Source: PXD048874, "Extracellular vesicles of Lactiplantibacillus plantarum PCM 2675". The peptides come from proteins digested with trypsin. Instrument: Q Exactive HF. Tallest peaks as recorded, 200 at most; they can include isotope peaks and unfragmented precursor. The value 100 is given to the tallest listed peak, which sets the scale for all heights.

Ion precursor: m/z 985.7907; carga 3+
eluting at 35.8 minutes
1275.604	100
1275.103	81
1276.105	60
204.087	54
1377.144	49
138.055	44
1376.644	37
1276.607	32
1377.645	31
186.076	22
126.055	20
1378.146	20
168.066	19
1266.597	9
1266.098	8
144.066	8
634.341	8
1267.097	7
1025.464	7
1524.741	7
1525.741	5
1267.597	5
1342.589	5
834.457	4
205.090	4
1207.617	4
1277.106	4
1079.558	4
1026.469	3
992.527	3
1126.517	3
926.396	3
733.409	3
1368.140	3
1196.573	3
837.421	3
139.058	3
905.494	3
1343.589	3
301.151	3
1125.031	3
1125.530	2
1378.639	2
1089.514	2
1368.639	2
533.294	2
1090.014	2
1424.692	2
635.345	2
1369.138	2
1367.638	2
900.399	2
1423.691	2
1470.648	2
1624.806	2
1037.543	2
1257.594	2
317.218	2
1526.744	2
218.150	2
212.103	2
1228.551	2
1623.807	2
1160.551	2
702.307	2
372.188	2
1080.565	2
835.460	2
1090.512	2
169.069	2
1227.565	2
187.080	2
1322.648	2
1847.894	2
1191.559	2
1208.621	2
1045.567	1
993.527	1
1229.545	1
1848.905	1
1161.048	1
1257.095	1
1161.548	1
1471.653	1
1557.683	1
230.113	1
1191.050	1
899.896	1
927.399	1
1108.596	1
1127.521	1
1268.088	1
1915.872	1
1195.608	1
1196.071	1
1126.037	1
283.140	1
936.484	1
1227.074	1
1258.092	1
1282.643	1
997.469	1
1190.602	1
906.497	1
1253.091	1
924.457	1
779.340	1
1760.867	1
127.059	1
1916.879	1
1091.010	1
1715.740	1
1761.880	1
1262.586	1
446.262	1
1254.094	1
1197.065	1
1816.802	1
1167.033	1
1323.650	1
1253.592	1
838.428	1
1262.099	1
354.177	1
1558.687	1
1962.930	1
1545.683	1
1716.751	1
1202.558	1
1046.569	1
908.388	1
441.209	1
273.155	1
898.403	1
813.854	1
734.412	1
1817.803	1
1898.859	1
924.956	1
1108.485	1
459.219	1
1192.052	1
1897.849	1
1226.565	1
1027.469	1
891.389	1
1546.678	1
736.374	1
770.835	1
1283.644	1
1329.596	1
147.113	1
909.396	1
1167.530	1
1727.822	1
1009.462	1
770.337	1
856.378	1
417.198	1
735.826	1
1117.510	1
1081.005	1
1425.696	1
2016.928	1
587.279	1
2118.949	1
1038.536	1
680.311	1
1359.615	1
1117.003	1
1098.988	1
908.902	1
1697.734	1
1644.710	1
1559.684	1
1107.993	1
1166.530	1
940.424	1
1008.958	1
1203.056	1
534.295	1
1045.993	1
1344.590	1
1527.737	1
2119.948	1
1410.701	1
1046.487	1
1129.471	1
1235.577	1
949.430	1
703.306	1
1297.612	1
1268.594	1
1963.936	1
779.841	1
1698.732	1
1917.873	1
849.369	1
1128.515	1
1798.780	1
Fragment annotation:
  218.150 y2
  317.218 y3
  446.262 y4
  533.294 y5
  634.341 y6
  733.409 y7
  834.457 y8
  905.494 y9
  992.527 y10
  1079.558 y11
  1207.617 y12
  1322.648 y13
  1423.691 y14
  1524.741 y15
  1623.807 y16
  1760.867 y17
  1847.894 y18
  924.457 y18++
  1962.930 y19
  1089.514 y21++
  1125.031 y22++
  1160.551 y23++
  1196.071 y24++
  230.113 b3
  301.151 b4
  372.188 b5
  702.307 b8
  926.396 b10
  1025.464 b11
  1126.517 b12
  1342.589 b14
  1470.648 b15
  1557.683 b16
  779.340 b16++
  1715.740 b18
  1816.802 b19
  1915.872 b20
  1190.602 y12-NH3
  212.103 b3-H2O
  283.140 b4-H2O
  354.177 b5-H2O
  899.896 b19-H2O++
  273.155 a4
  898.403 a10
  997.469 a11
  138.055 HexNAc fragment
  144.066 HexNAc fragment
  168.066 HexNAc-2H2O
  186.076 HexNAc-H2O
  204.087 HexNAc
  1275.103 Y0++
  1376.644 Y1++
  417.198 int(VTTD)
  139.058 HexNAc fragment iso1
  169.069 HexNAc-2H2O iso1
  187.080 HexNAc-H2O iso1
  205.090 HexNAc iso1
  534.295 y5 iso1
  635.345 y6 iso1
  703.306 b8 iso1
  734.412 y7 iso1
  779.841 b16++ iso1
  835.460 y8 iso1
  900.399 b19-H2O++ iso1
  906.497 y9 iso1
  924.956 y18++ iso1
  927.399 b10 iso1
  993.527 y10 iso1
  1026.469 b11 iso1
  1027.469 b11 iso2
  1080.565 y11 iso1
  1090.014 y21++ iso1
  1090.512 y21++ iso2
  1091.010 y21++ iso3
  1125.530 y22++ iso1
  1126.037 y22++ iso2
  1127.521 b12 iso1
  1128.515 b12 iso2
  1161.048 y23++ iso1
  1161.548 y23++ iso2
  1196.573 y24++ iso1
  1197.065 y24++ iso2
  1208.621 y12 iso1
  1275.604 Y0++ iso1
  1276.105 Y0++ iso2
  1276.607 Y0++ iso3
  1323.650 y13 iso1
  1343.589 b14 iso1
  1344.590 b14 iso2
  1377.144 Y1++ iso1
  1377.645 Y1++ iso2
  1378.146 Y1++ iso3
  1424.692 y14 iso1
  1425.696 y14 iso2
  1471.653 b15 iso1
  1525.741 y15 iso1
  1526.744 y15 iso2
  1527.737 y15 iso3
  1558.687 b16 iso1
  1559.684 b16 iso2
  1624.806 y16 iso1
  1716.751 b18 iso1
  1761.880 y17 iso1
  1817.803 b19 iso1
  1848.905 y18 iso1
  1916.879 b20 iso1
  1917.873 b20 iso2
  1963.936 y19 iso1
Top hit: ASAAASQDSHVTTDQSSATVTSEVAK, carrying O-linked sugar of composition HexNAc2 (+406.159 Da) at an undetermined site
Confidence: 90%